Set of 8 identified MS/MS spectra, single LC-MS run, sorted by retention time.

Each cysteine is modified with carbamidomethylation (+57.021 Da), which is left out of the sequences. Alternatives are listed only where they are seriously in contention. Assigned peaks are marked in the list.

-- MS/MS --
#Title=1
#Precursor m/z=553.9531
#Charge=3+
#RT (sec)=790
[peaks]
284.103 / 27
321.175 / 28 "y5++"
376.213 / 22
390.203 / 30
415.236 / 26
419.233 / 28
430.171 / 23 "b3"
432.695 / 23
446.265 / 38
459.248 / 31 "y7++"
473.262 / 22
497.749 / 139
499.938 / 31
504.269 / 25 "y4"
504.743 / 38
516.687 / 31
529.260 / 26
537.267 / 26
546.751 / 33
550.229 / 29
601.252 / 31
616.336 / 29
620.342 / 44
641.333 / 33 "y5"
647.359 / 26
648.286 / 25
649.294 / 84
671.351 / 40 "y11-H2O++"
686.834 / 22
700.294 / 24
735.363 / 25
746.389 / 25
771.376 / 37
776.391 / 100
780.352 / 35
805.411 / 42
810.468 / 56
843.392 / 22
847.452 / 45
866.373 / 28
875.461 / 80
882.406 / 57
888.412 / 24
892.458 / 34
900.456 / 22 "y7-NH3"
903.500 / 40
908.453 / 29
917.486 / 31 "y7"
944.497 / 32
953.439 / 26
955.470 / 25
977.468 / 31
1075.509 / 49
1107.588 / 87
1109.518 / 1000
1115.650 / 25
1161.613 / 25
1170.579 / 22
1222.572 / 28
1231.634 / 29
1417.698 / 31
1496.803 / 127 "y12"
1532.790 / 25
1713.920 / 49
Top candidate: YHEISIIYHNDKK - 90%

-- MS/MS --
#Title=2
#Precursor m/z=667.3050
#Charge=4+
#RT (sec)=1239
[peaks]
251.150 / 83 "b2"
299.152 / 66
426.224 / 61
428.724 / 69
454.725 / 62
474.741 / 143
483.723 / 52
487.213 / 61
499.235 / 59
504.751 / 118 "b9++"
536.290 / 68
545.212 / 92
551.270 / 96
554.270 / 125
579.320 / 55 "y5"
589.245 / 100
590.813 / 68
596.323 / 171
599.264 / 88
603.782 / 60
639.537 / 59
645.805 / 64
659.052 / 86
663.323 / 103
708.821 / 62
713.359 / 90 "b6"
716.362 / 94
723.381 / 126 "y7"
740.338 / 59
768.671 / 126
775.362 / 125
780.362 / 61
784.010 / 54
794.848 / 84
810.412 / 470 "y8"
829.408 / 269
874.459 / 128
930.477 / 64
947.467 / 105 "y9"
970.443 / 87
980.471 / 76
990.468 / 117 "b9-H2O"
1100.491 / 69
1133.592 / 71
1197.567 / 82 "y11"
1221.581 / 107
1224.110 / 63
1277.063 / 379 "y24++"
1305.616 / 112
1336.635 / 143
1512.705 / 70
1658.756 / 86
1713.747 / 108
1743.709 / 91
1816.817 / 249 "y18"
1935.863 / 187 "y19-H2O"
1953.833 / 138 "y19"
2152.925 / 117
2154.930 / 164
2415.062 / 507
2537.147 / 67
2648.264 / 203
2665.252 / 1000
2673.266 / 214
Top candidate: LHLEGYHGTAGDSMSYHSGSVFSAR - 90%

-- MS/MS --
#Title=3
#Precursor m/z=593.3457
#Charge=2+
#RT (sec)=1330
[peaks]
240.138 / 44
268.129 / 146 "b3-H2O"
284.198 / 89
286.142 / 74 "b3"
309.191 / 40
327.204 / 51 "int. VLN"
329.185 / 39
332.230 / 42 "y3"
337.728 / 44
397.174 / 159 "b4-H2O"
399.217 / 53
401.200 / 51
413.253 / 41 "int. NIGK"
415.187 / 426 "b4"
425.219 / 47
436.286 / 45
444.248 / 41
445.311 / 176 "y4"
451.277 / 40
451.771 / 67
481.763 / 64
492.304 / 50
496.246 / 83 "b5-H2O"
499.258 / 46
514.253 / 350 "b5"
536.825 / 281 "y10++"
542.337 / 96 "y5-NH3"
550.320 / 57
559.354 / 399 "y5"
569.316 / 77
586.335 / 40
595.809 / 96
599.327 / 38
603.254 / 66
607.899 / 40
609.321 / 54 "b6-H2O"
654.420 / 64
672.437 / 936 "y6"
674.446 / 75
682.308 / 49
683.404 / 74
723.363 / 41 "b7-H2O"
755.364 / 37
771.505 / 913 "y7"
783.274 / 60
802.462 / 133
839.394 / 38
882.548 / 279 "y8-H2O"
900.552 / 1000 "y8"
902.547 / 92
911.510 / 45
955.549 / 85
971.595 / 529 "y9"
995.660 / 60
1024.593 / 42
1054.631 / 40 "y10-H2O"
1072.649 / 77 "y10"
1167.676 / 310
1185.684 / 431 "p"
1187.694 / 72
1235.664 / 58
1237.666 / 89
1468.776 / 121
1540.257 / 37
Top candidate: (+42.01)-ATAEVLNIGKK - 99%

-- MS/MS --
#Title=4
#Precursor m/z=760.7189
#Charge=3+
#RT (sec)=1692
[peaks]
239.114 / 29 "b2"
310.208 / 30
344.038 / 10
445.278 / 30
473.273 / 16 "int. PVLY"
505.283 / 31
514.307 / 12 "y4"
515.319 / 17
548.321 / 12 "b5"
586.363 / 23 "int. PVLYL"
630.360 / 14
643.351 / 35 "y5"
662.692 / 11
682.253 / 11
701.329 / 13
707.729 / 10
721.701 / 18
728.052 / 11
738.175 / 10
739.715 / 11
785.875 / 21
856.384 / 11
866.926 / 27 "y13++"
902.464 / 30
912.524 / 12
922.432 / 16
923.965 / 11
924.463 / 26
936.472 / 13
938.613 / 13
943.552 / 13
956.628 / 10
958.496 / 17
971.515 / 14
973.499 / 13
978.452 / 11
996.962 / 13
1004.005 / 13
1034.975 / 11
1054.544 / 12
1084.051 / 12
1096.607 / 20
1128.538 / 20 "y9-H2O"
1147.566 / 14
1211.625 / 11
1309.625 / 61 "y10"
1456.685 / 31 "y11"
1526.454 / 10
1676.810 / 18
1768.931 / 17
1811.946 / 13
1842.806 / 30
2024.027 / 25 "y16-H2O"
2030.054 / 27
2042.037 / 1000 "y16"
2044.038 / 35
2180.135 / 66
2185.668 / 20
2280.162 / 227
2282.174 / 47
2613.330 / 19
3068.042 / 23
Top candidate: THPVLYLFYEDMKENPKR - 90%

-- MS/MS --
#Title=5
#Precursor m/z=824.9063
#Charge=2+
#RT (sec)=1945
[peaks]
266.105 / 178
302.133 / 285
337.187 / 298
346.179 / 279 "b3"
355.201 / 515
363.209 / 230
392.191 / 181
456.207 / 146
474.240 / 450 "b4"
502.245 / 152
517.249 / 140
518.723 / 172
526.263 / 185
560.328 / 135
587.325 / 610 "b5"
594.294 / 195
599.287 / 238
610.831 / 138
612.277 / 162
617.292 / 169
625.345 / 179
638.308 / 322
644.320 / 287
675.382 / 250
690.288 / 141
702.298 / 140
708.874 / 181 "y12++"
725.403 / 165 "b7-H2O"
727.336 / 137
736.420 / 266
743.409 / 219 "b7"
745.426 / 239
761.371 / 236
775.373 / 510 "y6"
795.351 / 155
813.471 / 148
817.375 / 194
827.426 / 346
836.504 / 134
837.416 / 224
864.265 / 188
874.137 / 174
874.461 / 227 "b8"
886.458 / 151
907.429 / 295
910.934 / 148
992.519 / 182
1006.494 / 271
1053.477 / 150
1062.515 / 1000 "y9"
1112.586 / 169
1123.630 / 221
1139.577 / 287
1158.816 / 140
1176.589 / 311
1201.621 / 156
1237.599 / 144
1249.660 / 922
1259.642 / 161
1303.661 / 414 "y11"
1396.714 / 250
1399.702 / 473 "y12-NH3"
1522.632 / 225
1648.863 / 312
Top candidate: TMLQIGVMPM(+15.99)LNER - 90%

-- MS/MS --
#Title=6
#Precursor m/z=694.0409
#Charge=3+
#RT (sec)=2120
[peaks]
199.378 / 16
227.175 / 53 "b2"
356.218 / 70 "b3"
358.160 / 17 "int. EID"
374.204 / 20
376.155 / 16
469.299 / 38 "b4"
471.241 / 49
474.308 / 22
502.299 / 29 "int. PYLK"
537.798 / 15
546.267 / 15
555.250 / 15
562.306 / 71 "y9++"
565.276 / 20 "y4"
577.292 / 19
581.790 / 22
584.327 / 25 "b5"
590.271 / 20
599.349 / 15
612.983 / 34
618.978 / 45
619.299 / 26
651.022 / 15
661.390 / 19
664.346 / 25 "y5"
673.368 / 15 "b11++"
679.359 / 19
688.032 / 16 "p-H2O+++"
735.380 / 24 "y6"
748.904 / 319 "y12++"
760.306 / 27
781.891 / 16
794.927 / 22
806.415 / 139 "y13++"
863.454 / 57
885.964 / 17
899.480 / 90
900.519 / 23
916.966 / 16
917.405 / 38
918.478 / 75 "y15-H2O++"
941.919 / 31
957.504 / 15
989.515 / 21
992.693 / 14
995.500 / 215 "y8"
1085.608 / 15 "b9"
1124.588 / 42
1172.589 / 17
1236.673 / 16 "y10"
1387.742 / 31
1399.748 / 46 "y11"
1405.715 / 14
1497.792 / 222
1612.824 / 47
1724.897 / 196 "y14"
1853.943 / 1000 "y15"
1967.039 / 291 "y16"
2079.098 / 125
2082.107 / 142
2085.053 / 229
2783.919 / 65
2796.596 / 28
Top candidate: LLEIDPYLKPYAVDFQR - 99%

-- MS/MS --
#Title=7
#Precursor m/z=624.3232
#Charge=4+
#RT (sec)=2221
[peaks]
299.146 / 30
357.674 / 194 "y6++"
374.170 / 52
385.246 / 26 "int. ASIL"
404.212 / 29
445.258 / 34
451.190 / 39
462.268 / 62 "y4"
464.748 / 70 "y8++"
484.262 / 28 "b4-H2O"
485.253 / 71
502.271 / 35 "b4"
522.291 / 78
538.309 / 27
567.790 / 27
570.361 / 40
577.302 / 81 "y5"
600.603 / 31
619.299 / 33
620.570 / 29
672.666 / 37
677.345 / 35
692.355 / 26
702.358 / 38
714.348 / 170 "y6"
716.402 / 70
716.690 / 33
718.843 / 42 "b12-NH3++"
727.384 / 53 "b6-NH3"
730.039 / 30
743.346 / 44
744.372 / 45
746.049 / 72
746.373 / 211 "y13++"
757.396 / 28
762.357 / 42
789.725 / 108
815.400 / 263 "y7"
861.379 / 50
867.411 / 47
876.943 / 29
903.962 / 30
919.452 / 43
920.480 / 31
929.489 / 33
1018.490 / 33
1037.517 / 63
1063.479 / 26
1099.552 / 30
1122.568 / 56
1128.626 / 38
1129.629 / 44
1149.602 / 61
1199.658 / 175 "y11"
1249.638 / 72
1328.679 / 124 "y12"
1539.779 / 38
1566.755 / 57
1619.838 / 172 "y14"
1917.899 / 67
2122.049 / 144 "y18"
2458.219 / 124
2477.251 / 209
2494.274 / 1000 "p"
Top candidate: KMLEEIMKYEASILTHDSSIR - 98%

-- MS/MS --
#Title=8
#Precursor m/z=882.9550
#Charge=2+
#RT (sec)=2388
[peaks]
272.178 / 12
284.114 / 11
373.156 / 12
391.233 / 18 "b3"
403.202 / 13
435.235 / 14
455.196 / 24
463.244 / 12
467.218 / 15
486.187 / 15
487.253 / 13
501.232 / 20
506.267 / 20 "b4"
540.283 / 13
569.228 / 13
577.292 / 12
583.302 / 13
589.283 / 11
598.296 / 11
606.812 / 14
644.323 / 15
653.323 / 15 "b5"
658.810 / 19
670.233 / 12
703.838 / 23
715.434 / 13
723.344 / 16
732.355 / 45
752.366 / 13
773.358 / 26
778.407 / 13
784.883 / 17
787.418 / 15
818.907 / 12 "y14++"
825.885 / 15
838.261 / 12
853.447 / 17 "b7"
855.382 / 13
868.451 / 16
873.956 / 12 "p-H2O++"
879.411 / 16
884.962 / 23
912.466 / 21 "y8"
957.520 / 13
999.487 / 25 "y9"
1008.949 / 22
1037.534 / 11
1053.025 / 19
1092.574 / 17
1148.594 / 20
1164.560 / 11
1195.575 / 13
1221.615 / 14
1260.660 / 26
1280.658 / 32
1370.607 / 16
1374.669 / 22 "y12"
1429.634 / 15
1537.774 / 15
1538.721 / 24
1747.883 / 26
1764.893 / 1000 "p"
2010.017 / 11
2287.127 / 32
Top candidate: KVYDFLSTFITSGMR - 90%

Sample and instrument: The biological source of the sample is Homo sapiens. The protease here was trypsin. Analysis was carried out on maXis.